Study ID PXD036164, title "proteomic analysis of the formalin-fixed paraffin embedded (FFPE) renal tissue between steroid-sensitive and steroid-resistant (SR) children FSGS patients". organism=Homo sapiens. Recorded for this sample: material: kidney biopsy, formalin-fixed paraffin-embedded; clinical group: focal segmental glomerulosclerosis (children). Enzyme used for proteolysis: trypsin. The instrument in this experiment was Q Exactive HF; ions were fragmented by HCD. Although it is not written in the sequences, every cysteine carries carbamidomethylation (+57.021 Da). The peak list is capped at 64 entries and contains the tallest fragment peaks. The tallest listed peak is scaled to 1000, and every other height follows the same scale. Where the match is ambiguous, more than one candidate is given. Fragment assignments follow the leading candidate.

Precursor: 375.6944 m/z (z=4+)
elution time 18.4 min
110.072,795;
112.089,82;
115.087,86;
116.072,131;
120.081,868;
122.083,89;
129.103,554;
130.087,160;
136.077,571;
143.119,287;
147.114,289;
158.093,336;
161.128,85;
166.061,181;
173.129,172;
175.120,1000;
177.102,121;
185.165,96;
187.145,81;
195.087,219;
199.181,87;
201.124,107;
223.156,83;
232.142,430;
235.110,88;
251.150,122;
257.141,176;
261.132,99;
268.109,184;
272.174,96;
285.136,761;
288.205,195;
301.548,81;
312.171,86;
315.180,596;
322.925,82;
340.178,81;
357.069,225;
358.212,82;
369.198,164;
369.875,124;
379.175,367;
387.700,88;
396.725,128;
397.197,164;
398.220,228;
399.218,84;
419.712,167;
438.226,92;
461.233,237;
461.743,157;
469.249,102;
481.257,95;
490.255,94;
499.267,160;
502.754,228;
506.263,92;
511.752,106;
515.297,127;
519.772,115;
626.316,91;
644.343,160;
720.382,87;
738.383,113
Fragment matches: 175.120 y1, 232.142 y2, 379.175 y3, 285.136 b2, 398.220 b3, 499.267 b4, 461.233 b8^2, 511.752 b9^2, 158.093 y1-17, 315.180 y3-64, 515.297 y5-64, 481.257 b4-18, 502.754 b9-18^2, 257.141 a2, 173.129 internal TV-28, 195.087 internal GH, 201.124 internal TV, 223.156 internal HI-28, 251.150 internal HI, 110.072 immonium H, 120.081 immonium F
Possible peptides:
1. FHITVGHETVM(ox)GR (99%)
Monoisotopic mass: 1498.7351 Da | Precursor error: +8.9 ppm | Matched intensity: 54% | From protein: Selenocysteine-specific elongation factor (EEFSEC, P57772) | Protein positions: 335-347 | Precursor neutral mass: 1498.748 Da | Residues the ladder does not order: F1-H2, V5-E8